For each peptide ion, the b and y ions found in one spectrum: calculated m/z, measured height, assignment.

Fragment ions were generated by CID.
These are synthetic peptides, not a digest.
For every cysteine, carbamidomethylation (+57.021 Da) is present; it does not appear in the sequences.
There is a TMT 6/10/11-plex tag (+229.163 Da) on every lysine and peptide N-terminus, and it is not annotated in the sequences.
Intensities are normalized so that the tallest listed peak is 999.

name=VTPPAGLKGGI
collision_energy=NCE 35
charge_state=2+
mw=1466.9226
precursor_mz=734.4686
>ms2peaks
329.239 ... 310 = b1
387.258 ... 20 = y6 2+
430.286 ... 410 = b2
471.303 ... 70 = y8 2+
519.829 ... 390 = y9 2+
570.353 ... 50 = y10 2+
603.403 ... 90 = y4
611.900 ... 240 = b8 2+
640.411 ... 90 = b9 2+
668.921 ... 120 = b10 2+
695.429 ... 40 = b5
716.487 ... 30 = y5
752.450 ... 20 = b6
773.508 ... 100 = y6
844.545 ... 50 = y7
865.534 ... 40 = b7
941.598 ... 190 = y8
1038.651 ... 999 = y9
1139.699 ... 430 = y10
//

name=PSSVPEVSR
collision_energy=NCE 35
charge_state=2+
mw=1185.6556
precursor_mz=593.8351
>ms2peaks
175.119 ... 110 = y1
262.151 ... 30 = y2
327.223 ... 20 = b1
343.695 ... 70 = y6 2+
361.219 ... 629 = y3
387.211 ... 10 = y7 2+
414.255 ... 160 = b2
430.727 ... 10 = y8 2+
490.262 ... 20 = y4
501.287 ... 490 = b3
587.315 ... 250 = y5
600.355 ... 569 = b4
686.383 ... 150 = y6
697.408 ... 20 = b5
773.415 ... 220 = y7
826.451 ... 999 = b6
860.447 ... 170 = y8
925.519 ... 290 = b7
1012.551 ... 300 = b8
//

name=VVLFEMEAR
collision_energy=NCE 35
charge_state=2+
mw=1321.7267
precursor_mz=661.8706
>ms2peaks
246.156 ... 480 = y2
329.239 ... 330 = b1
375.199 ... 20 = y3
428.307 ... 260 = b2
448.221 ... 20 = y7 2+
506.239 ... 430 = y4
541.391 ... 270 = b3
635.282 ... 80 = y5
688.460 ... 200 = b4
782.350 ... 240 = y6
817.502 ... 769 = b5
895.434 ... 340 = y7
948.543 ... 210 = b6
994.503 ... 689 = y8
1077.585 ... 999 = b7
1148.622 ... 170 = b8
//

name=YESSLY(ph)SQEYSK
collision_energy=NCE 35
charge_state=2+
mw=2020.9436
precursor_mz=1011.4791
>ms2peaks
376.276 ... 330 = y1
393.234 ... 340 = b1
463.308 ... 390 = y2
522.276 ... 949 = b2
609.308 ... 509 = b3
626.371 ... 789 = y3
696.340 ... 400 = b4
707.329 ... 10 = y9 2+
755.414 ... 460 = y4
809.424 ... 460 = b5
883.472 ... 300 = y5
970.504 ... 999 = y6
1052.454 ... 330 = b6
1139.486 ... 140 = b7
1213.534 ... 440 = y7
1267.545 ... 240 = b8
1326.618 ... 270 = y8
1396.587 ... 689 = b9
1413.650 ... 440 = y9
1500.682 ... 669 = y10
1559.650 ... 320 = b10
1629.725 ... 180 = y11
1646.682 ... 70 = b11
//

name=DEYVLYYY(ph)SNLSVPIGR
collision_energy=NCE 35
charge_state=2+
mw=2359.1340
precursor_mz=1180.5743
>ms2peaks
345.224 ... 90 = y3
428.256 ... 50 = y8 2+
442.277 ... 819 = y4
471.772 ... 40 = y9 2+
474.240 ... 450 = b2
541.346 ... 150 = y5
593.287 ... 30 = y10 2+
628.378 ... 250 = y6
637.303 ... 669 = b3
674.818 ... 60 = y11 2+
736.371 ... 909 = b4
741.462 ... 180 = y7
756.350 ... 60 = y12 2+
849.456 ... 949 = b5
855.505 ... 200 = y8
862.426 ... 110 = y14 2+
942.537 ... 270 = y9
943.958 ... 390 = y15 2+
1012.519 ... 999 = b6
1185.566 ... 20 = y10
1348.630 ... 629 = y11
1418.612 ... 300 = b8
1505.644 ... 110 = b9
1511.693 ... 829 = y12
1619.687 ... 80 = b10
1624.777 ... 649 = y13
1723.845 ... 190 = y14
1732.771 ... 310 = b11
1819.803 ... 80 = b12
1886.909 ... 150 = y15
1918.871 ... 190 = b13
//

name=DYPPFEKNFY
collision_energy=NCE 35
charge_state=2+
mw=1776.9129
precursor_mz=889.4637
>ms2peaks
345.197 ... 549 = b1
443.193 ... 10 = y3
508.260 ... 539 = b2
587.311 ... 50 = y7 2+
605.313 ... 130 = b3
635.837 ... 310 = y8 2+
668.371 ... 260 = b7 2+
702.366 ... 20 = b4
717.369 ... 280 = y9 2+
725.393 ... 260 = b8 2+
798.927 ... 999 = b9 2+
800.450 ... 539 = y4
849.434 ... 70 = b5
929.493 ... 60 = y5
978.477 ... 160 = b6
1076.561 ... 40 = y6
1173.614 ... 250 = y7
1270.667 ... 989 = y8
1433.730 ... 290 = y9
//